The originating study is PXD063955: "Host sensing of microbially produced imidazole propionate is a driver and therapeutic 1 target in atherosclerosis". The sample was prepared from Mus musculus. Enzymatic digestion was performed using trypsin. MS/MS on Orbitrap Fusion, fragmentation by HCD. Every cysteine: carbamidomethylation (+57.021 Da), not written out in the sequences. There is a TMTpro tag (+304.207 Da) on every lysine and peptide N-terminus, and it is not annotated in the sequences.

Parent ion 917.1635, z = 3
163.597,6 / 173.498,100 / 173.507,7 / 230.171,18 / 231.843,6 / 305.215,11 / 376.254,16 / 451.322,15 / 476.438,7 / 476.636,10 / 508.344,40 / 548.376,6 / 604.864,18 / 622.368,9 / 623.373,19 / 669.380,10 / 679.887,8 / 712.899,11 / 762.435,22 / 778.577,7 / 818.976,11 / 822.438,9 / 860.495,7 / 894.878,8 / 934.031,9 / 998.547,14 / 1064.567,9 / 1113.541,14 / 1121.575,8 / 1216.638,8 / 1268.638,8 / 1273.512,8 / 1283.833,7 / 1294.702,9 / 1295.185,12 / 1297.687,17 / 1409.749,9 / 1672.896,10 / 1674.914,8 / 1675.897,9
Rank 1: AEVGKDESVITEEMN[+0.9840]GK
Match probability: 99%
Modifications: deamidation on N15
Formula: C99[13C]21H200N22[15N]6O41S
Theoretical neutral mass: 2748.4673 Da
Precursor error: +0.5 ppm
Bonds covered: 11 of 16
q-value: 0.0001
Protein match: Band 4.1-like protein 2 (Epb41l2, O70318)
Neutral mass: 2748.469 Da
Assignments:
451.322,y1
508.344,y2
623.373,y3
1113.541,y7
376.254,b1
604.864,b6^2+
669.380,b7^2+
712.899,b8^2+
762.435,b9^2+
818.976,b10^2+
934.031,b12^2+
998.547,b13^2+
1121.575,b15^2+
1064.567,y14-H2O^2+
860.495,b11-H2O^2+
305.215,cleaved tag